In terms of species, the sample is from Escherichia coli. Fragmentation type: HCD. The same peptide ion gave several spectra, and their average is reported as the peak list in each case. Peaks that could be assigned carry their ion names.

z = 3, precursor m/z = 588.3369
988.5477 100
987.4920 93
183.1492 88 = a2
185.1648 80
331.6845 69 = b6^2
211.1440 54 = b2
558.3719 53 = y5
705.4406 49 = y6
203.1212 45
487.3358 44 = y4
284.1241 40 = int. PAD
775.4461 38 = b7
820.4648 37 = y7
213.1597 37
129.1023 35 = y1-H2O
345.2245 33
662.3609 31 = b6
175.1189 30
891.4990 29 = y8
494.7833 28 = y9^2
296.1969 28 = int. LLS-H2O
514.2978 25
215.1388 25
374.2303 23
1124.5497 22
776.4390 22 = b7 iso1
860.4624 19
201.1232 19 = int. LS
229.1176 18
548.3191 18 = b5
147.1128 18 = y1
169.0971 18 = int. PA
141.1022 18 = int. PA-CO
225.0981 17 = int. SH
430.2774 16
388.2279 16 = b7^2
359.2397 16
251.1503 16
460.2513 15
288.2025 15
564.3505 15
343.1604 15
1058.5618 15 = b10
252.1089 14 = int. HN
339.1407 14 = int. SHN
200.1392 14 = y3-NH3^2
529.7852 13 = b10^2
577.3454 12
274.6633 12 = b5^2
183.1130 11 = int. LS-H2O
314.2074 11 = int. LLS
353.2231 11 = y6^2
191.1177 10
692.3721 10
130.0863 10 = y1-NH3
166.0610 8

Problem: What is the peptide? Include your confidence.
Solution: PLLSHNLPADFAALRK, probability 0.99

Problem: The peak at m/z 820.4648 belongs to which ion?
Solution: The ion y7 accounts for m/z 820.4648: the last 7 residues (DFAALRK), charge 1+.

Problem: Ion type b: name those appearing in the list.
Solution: b2, b5, b6, b7 and b10.

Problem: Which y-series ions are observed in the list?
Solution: y1, y4, y5, y6, y7, y8 and y9.

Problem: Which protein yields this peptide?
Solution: Threonine synthase (thrC, P00934), residues 407 to 422.